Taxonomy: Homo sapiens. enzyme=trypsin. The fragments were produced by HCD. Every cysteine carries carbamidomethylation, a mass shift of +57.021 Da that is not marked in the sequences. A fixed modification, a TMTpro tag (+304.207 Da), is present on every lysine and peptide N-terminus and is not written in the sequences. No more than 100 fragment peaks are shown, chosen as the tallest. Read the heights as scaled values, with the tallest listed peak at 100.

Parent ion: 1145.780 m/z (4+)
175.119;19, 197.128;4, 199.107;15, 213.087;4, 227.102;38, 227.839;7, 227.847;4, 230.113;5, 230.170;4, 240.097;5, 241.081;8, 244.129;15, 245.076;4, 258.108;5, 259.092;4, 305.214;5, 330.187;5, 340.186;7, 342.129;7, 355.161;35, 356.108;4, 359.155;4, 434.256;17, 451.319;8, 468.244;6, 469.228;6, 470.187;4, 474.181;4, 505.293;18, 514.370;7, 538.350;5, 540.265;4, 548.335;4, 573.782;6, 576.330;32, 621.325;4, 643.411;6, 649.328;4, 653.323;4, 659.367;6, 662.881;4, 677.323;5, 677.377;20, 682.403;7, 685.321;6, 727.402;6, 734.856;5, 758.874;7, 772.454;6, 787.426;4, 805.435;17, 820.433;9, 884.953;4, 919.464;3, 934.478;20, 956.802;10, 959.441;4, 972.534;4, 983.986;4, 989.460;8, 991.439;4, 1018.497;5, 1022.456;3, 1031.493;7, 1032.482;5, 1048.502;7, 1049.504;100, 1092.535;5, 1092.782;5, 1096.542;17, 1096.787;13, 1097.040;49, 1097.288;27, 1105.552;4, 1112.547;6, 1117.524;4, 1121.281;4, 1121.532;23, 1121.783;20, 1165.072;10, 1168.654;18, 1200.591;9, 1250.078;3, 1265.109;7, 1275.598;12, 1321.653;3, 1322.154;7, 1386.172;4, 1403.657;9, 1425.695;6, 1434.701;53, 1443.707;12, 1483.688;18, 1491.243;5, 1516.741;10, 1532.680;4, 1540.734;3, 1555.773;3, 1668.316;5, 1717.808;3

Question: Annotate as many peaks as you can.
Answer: 175.119: y1; 197.128: internal PV; 199.107: internal PE-CO; 213.087: internal DP; 227.102: internal PE; 230.113: internal TQ; 240.097: internal QE-H2O; 241.081: internal EE-H2O; 244.129: internal AAT; 245.076: internal ED; 258.108: internal QE; 259.092: internal EE; 305.214: tag ion; 340.186: internal LPE; 342.129: internal EDP; 355.161: internal PEQ; 359.155: internal TQE; 434.256: b1; 468.244: internal PEQL; 469.228: internal PELE; 470.187: internal QEDP; 474.181: internal TQED; 505.293: b2; 514.370: y4; 540.265: internal PELEA; 548.335: a3; 576.330: b3; 643.411: y5; 659.367: b4-H2O; 662.881: y11++; 677.323: internal PELEAH; 677.377: b4; 727.402: y12++; 772.454: y6; 787.426: b5-H2O; 805.435: b5; 820.433: y14++; 884.953: y15++; 919.464: y16-H3PO4++; 934.478: b6; 959.441: y16-H2O++; 972.534: y8; 983.986: y17-H3PO4++; 1031.493: b7-H2O; 1032.482: b7-NH3; 1049.504: b7; 1097.040: b17++; 1121.281: precursor-H3PO4++++; 1168.654: y10; 1275.598: b9; 1403.657: b10; 1483.688: y26-H3PO4++; 1516.741: b11; 1532.680: y26++

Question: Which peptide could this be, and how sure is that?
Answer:
  EAATQEDPEQLPELEAHGVS(ph)ES(ph)EGEERPVAEEEILLR 99%

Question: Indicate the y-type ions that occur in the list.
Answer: y1, y4, y5, y6, y8, y10, y11, y12, y14, y15 and y26.

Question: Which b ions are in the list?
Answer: b1, b2, b3, b4, b5, b6, b7, b9, b10, b11 and b17.

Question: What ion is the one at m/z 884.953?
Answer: Ion y15++ is the peak at m/z 884.953: the last 15 residues (EGEERPVAEEEILLR), charge 2+.